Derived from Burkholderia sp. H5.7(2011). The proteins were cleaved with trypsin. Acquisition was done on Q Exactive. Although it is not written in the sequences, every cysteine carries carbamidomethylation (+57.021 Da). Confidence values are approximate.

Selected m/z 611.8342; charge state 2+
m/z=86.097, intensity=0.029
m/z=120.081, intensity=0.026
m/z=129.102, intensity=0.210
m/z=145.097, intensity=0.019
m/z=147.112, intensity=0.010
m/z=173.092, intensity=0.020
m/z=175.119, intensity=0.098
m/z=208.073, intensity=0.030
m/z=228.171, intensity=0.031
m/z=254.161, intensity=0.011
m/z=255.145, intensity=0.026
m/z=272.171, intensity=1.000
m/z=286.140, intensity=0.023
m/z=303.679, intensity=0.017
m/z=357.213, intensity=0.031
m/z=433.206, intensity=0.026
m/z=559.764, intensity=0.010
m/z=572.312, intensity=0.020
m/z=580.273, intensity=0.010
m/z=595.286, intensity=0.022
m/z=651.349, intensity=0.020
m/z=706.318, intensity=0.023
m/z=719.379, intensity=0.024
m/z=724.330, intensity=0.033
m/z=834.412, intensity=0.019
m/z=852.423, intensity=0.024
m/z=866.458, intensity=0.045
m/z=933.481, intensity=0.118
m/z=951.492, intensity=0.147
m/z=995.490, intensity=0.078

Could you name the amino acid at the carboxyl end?
The residue is arginine (R).

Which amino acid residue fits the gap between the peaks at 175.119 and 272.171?
For a gap of 97.052, the match is proline (P), with residue mass 97.053.

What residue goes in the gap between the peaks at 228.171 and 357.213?
Observed 129.042, residue mass 129.043, matched to glutamate (E).

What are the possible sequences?
VKEFFGKDPR (0.98)

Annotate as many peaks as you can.
  272.171 y2+
  951.492 b8+
  933.481 b8-H2O+
  175.119 y1+
  995.490 y8+
  866.458 y7+
  357.213 b3+
  228.171 b2+
  255.145 y2-NH3+
  120.081 imm(F)
  719.379 y6+
  572.312 y5+
  651.349 b5+
  254.161 y2-H2O+

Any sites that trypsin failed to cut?
Missed cleavage count: 2; located after K2 and K7.